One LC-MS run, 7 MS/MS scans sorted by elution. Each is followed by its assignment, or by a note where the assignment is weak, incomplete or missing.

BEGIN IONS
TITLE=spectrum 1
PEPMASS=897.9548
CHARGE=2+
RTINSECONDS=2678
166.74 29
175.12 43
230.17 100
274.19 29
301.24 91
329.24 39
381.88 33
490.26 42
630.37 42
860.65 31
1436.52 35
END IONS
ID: [TMT6plex]-VTEAMQSTLDSEVR, probability 0.90
Formula: C71[13C]4H128N19[15N]O28S
Precursor neutral mass: 1793.895 Da
Ion assignments:
- 230.17: tag ion
- 301.24: a1
- 175.12: y1
- 490.26: y4
- 630.37: b4
- 329.24: b1
- 274.19: y2

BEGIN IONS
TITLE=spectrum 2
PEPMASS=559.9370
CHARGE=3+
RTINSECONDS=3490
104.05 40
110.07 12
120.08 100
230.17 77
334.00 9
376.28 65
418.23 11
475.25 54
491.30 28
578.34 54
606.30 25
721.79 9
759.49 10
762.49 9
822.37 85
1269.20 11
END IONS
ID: [TMT6plex]-GMGMTDMFSDK[TMT6plex], probability 0.99
Formula: C65[13C]8H118N14[15N]2O22S3
Precursor neutral mass: 1676.789 Da
Ion assignments:
- 120.08: F immonium
- 822.37: b6
- 230.17: tag ion
- 376.28: y1
- 475.25: b3
- 578.34: y3
- 104.05: M immonium
- 491.30: y2
- 606.30: b4
- 418.23: b2

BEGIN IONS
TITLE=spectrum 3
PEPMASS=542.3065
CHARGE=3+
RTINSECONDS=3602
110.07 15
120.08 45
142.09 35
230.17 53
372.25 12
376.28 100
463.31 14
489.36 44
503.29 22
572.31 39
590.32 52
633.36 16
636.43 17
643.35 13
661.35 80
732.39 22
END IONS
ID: [TMT6plex]-AAMSAAEQFIK[TMT6plex], probability 0.99
Formula: C67[13C]8H123N15[15N]2O20S
Precursor neutral mass: 1623.898 Da
Ion assignments:
- 376.28: y1
- 661.35: b5
- 230.17: tag ion
- 590.32: b4
- 120.08: F immonium
- 489.36: y2
- 572.31: b4-H2O
- 732.39: b6
- 503.29: b3
- 636.43: y3
- 633.36: a5
- 643.35: b5-H2O
- 372.25: b2

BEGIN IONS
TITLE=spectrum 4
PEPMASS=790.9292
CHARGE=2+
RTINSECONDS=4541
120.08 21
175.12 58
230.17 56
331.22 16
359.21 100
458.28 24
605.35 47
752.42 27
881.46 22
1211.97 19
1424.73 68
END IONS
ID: [TMT6plex]-EVFFELNGQLR, probability 0.99
Formula: C70[13C]4H114N17[15N]O20
Precursor neutral mass: 1579.844 Da
Ion assignments:
- 359.21: b1
- 175.12: y1
- 230.17: tag ion
- 605.35: b3
- 752.42: b4
- 458.28: b2
- 881.46: b5
- 120.08: F immonium
- 331.22: a1

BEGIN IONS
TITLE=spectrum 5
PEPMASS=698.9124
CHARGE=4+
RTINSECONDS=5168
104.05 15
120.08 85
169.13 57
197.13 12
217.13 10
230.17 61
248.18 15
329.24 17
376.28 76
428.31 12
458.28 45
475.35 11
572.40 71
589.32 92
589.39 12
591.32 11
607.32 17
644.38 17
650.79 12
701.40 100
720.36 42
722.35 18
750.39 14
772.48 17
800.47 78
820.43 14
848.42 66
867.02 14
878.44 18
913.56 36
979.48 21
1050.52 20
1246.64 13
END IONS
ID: [TMT6plex]-VVSEGVLFPLQRPNVELNPVK[TMT6plex], probability 0.99
Formula: C123[13C]8H216N30[15N]2O34
Precursor neutral mass: 2791.620 Da
Ion assignments:
- 701.40: b5
- 120.08: F immonium
- 800.47: b6
- 376.28: y1
- 572.40: y3
- 230.17: tag ion
- 169.13: int. PV-CO
- 913.56: b7
- 772.48: a6
- 329.24: b1
- 644.38: b4
- 867.02: y13^2+
- 428.31: b2
- 197.13: int. PV
- 475.35: y2

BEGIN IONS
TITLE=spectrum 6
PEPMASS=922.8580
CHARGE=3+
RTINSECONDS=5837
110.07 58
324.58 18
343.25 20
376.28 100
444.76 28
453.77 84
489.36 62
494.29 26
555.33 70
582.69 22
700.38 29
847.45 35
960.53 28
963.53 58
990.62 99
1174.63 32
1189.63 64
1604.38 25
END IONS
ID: [TMT6plex]-LPDLHTVIVTDSQQPGSFLLK[TMT6plex], probability 0.90
Formula: C121[13C]8H210N28[15N]2O36
Precursor neutral mass: 2765.552 Da
Ion assignments:
- 376.28: y1
- 990.62: y7
- 453.77: b6^2+
- 555.33: b3
- 489.36: y2
- 110.07: H immonium
- 444.76: b6-H2O^2+
- 494.29: b7-H2O^2+
- 343.25: b1
Probable second peptide in the scan: [TMT6plex]-LNENFLVDFGAEPEGPALAHELR, 3+, precursor 923.14. Ions: b4 700.38, b5 847.45, b6 960.53, y9 963.53, b8 1174.63, y11 1189.63

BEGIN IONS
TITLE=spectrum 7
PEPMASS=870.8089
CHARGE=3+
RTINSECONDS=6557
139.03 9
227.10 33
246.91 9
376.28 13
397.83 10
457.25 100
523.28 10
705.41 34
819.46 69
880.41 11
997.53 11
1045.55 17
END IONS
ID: [TMT6plex]-FTLNNPEAVEGLVLVNVDPNAR, probability 0.60
Precursor neutral mass: 2609.405 Da
Ion assignments:
- 457.25: y4
- 819.46: b5
- 705.41: b4
- 227.10: int. PE
- 1045.55: b7

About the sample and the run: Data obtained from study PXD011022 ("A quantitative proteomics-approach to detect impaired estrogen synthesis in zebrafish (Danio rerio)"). The sample was prepared from Danio rerio. Zebrafish were exposed for 21 days to the aromatase inhibitor fadrozole at 0, 0.1, 1 and 10 µg/L in a fish short-term reproduction assay to link aromatase inhibition with reproductive effects. Liver and gonad proteomes of each sex were quantified by TMT-6plex, with the dose groups and replicates pooled into one multiplexed run per tissue. Experimental condition: material: liver; time: 21 days exposure. Cleavage enzyme: trypsin. Instrument of acquisition: Q Exactive.